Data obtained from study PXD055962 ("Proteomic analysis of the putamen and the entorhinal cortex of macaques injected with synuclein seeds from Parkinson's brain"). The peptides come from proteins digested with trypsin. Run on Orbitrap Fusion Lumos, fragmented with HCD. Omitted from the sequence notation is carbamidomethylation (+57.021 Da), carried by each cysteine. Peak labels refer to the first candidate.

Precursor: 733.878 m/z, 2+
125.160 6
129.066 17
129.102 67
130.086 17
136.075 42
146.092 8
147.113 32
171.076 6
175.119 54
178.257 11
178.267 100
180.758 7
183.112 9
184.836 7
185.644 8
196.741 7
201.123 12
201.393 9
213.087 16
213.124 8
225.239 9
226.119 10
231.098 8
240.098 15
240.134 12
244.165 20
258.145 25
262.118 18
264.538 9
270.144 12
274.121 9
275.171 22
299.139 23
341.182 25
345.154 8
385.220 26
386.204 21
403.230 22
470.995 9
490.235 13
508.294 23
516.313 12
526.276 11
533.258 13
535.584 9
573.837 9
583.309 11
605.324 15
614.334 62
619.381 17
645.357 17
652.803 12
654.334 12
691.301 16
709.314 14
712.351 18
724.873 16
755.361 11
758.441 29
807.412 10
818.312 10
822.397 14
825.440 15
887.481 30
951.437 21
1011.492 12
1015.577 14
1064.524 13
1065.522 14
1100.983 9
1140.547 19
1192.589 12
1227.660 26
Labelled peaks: {"y1-H2O": 129.10, "y10^2": 614.33, "y1": 147.11, "y7": 887.48, "y6": 758.44, "y3-H2O": 385.22, "y10": 1227.66, "internal PDK": 341.18, "y2-NH3": 258.15, "y8^2": 508.29, "y3": 403.23, "y2": 275.17, "y3-NH3": 386.20, "b8": 951.44, "internal PDKELE": 712.35, "y5": 645.36, "y1-NH3": 130.09, "precursor-H2O^2": 724.87, "b6-H2O": 691.30, "y10-H2O^2": 605.32, "b2": 240.10, "b9 M+1": 1065.52, "b7": 822.40, "y8": 1015.58, "b6": 709.31, "b9": 1064.52, "y4": 516.31, "b10": 1192.59, "internal PDKEL": 583.31}
First choice: [Gln->pyro-Glu]-QQPDKELEIQQK
How sure: confident
Also possible: n/a
Modifications: cyclisation to pyroglutamate on the N-terminus | Molecular formula: C63H103N17O23 | Theoretical neutral mass: 1465.7413 Da | Intensity explained: 50% | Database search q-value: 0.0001